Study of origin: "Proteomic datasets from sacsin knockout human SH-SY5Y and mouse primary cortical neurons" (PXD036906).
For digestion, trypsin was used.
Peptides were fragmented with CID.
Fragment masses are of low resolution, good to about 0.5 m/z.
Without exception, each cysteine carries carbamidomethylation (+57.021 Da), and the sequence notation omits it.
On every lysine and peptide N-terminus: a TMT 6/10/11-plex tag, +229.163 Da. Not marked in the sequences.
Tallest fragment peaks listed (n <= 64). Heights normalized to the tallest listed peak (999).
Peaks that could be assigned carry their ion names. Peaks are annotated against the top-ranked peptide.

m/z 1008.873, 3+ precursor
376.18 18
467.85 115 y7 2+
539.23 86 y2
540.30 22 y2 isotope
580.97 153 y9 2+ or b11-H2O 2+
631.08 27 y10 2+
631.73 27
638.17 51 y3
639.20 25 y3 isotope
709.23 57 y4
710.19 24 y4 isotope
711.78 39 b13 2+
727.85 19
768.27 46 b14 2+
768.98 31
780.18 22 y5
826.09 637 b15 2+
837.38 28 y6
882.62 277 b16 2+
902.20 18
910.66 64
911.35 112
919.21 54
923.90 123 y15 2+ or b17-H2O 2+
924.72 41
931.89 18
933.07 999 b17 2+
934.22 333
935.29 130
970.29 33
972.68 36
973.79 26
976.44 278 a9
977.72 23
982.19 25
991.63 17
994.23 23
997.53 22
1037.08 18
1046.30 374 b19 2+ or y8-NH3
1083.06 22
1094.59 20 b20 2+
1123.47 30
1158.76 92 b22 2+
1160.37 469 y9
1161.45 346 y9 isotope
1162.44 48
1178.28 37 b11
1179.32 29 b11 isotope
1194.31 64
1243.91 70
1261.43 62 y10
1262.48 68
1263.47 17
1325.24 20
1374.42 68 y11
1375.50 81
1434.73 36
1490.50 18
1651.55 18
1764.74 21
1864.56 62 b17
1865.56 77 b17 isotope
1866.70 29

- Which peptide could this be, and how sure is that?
  1) RVSGGSGSSSSPFLDLTPEPGAAVYK: 0.99